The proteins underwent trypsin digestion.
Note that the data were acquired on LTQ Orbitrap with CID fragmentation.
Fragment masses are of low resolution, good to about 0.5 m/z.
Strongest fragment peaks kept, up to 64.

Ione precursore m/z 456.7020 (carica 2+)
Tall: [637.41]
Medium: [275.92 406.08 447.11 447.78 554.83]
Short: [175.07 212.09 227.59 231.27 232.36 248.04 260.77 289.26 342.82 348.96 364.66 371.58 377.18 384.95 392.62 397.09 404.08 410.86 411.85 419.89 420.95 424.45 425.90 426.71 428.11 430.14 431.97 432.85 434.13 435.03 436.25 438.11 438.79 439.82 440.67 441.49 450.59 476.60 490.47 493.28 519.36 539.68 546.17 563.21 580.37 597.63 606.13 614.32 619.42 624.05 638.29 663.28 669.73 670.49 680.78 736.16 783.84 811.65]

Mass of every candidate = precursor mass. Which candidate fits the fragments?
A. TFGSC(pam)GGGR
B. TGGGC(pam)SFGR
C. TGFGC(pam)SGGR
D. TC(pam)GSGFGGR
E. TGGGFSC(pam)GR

Answer: D
Matched b and y ion counts: 8 for A, 8 for B, 9 for C, 13 for D and 9 for E.

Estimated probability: 99%
Ion assignments:
mz,ion
175.07,y1
248.04,a2
275.92,b2
289.26,y3
406.08,y8++
447.78,precursor-H2O++
493.28,y5
580.37,y6
619.42,y7-H2O
637.41,y7
638.29,y7 isotope
663.28,b7-H2O